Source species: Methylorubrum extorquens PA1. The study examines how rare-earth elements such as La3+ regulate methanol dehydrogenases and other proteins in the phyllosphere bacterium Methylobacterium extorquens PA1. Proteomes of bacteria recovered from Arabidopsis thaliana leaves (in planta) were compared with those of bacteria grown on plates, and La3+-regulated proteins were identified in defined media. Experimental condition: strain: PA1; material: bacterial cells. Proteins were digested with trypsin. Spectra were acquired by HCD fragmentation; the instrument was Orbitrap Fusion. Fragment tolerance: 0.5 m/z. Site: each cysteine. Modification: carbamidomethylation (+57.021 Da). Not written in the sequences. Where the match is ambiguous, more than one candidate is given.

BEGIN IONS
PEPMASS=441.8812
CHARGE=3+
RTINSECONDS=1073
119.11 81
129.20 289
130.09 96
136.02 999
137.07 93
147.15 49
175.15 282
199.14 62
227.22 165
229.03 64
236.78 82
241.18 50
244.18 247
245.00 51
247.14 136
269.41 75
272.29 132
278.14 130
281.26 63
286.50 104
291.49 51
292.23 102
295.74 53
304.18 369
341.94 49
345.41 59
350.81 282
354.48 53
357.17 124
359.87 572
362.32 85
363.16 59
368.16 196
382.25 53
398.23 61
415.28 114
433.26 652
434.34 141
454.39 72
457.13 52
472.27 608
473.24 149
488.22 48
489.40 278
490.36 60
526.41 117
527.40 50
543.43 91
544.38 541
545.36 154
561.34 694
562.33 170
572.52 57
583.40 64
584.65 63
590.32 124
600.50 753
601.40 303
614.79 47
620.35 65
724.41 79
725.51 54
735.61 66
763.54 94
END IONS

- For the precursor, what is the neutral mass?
  From (m/z − 1.00728) × 3 we get 1322.622 Da.

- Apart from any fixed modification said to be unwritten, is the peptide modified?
  No.

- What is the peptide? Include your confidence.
  SRIDQYQEER
Estimated probability: 0.99

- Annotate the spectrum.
  Y immonium (136.02) | y1 (175.15) | b2-17 (227.22) | b4^2+ (236.78) | b2 (244.18) | y4^2+ (281.26) | y2 (304.18) | b3 (357.17) | b6^2+ (382.25) | y3-18 (415.28) | y3 (433.26) | y3 M+1 (434.34) | b4 (472.27) | b4 M+1 (473.24) | y4 (561.34) | y4 M+1 (562.33) | y5 (724.41) | b6 (763.54)